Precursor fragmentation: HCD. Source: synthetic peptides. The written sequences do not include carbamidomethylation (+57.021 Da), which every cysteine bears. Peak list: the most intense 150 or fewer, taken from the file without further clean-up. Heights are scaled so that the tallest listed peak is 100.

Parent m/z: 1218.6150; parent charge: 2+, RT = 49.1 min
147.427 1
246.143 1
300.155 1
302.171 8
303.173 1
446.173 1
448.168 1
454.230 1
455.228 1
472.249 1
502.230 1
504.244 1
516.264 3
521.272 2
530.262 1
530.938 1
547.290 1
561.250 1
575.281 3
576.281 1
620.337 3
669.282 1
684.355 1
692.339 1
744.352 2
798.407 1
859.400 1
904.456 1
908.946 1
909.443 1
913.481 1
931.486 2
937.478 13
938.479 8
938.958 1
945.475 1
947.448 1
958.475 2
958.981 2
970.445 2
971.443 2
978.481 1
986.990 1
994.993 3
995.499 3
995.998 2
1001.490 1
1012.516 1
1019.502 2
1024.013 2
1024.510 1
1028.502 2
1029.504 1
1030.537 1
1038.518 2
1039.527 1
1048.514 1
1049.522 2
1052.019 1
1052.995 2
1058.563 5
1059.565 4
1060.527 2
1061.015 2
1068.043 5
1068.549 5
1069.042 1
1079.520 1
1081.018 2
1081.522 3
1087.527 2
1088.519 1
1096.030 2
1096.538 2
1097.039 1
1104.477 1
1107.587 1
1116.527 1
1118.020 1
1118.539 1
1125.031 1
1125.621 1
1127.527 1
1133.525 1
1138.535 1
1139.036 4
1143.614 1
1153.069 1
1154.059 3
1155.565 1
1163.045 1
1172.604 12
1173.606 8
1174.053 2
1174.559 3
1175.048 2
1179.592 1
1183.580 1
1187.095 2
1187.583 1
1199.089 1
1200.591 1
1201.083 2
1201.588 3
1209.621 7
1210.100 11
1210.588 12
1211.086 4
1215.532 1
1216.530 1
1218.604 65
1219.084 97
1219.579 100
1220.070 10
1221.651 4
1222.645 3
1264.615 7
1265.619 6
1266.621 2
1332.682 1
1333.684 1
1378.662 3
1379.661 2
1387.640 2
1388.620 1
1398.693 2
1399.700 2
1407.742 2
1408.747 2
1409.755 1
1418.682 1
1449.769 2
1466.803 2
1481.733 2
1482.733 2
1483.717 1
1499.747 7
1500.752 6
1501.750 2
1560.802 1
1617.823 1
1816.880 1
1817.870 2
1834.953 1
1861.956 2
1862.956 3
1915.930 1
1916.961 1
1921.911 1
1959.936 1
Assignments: 246.143 (y2); 521.272 (y5); 620.337 (y6); 937.478 (y9); 1038.518 (y10); 1264.615 (y12); 1378.662 (y13); 472.249 (b4); 798.407 (b7); 945.475 (b8); 1058.563 (b9); 1172.604 (b10); 1398.693 (b12); 1499.747 (b13); 1816.880 (b16); 908.946 (b16++); 1915.930 (b17); 958.475 (b17++); 986.990 (b18++); 1060.527 (b19++); 1096.030 (b20++); 1153.069 (b21++); 300.155 (y3-NH3); 504.244 (y5-NH3); 455.228 (b4-NH3); 1155.565 (b10-NH3); 1481.733 (b13-H2O); 1482.733 (b13-NH3); 978.481 (b18-NH3++); 1052.019 (b19-NH3++); 1087.527 (b20-NH3++); 1209.621 (precursor-H2O++); 1210.100 (precursor-NH3++); 1218.604 (precursor++); 454.230 (int(INPE)); 909.443 (b16++ 13C); 938.479 (y9 13C); 958.981 (b17++ 13C); 1039.527 (y10 13C); 1059.565 (b9 13C); 1096.538 (b20++ 13C); 1097.039 (b20++ 13C2); 1173.606 (b10 13C); 1265.619 (y12 13C); 1266.621 (y12 13C2); 1379.661 (y13 13C); 1399.700 (b12 13C); 1500.752 (b13 13C); 1501.750 (b13 13C2); 1817.870 (b16 13C)
Peptide matches:
1. SKQQPTQFINPETPGYVGFANL (0.99)
Chemical formula: C111H166N28O34 | Monoisotopic mass: 2435.2121 Da | Precursor mass error: +1.4 ppm | Matched intensity: 36% | Observed mass: 2435.215 Da | Residues the ladder does not order: S1-Q4, P5-Q7, P11-E12, P14-Y16